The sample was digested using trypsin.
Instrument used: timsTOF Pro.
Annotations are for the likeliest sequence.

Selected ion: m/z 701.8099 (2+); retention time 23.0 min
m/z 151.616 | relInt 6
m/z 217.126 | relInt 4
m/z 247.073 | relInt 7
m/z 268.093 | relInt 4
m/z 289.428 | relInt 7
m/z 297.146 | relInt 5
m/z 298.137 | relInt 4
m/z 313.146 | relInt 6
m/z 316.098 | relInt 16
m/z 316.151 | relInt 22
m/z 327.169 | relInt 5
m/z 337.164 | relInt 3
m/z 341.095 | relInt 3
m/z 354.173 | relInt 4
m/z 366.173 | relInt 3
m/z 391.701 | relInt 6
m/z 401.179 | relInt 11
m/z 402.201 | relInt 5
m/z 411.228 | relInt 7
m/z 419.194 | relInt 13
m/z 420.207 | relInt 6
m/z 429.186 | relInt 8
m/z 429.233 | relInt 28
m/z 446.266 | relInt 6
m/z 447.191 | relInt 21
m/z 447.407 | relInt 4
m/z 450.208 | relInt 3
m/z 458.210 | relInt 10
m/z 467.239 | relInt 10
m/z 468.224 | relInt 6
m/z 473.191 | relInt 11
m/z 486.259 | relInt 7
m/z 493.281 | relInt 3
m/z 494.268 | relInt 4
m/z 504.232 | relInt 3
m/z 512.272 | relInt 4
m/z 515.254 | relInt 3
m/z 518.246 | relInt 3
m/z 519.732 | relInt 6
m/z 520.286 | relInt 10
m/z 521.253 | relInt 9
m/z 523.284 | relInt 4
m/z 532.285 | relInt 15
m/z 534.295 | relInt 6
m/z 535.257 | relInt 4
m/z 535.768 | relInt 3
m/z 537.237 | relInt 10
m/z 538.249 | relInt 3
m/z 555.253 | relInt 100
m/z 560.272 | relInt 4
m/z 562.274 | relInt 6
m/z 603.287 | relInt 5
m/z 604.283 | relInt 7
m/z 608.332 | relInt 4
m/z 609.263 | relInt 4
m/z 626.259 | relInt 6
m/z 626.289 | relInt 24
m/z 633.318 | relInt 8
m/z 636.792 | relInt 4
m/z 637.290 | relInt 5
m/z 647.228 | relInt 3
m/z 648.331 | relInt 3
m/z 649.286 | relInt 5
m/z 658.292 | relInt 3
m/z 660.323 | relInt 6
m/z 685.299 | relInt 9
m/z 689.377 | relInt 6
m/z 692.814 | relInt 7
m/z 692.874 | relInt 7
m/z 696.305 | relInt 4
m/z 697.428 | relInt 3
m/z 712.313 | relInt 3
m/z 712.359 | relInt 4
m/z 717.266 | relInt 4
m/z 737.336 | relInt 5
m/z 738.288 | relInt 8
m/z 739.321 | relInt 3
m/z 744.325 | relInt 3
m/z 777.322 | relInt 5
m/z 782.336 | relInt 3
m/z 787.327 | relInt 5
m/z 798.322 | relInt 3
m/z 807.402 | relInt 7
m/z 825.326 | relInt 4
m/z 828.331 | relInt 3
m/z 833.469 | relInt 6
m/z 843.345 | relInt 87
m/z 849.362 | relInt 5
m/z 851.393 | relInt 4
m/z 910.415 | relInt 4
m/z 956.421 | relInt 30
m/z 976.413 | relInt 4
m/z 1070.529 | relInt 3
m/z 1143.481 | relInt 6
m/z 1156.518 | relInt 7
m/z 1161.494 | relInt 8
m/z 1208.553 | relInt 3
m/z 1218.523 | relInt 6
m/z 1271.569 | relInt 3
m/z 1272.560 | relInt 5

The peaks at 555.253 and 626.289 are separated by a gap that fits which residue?
That is a gap of 71.036, so it matches alanine (A) (residue mass 71.037).

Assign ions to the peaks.
555.253 y5, 626.289 y6, 843.345 y8, 956.421 y9, 535.257 y10²⁺, 1271.569 y12, 247.073 b2, 447.191 b4, 560.272 b5, 777.322 b7, 649.286 b12²⁺, 537.237 y5-H2O, 609.263 y6-NH3, 825.326 y8-H2O, 316.098 b3-H2O, 429.186 b4-H2O, 1143.481 b11-NH3, 419.194 a4, 298.137 internal N(deam)SL-H2O, 316.151 internal N(deam)SL, 429.233 internal N(deam)SLL, 450.208 internal PSQH

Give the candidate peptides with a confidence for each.
1) MN(deam)SLLGC(cam)APSQHS: 0.99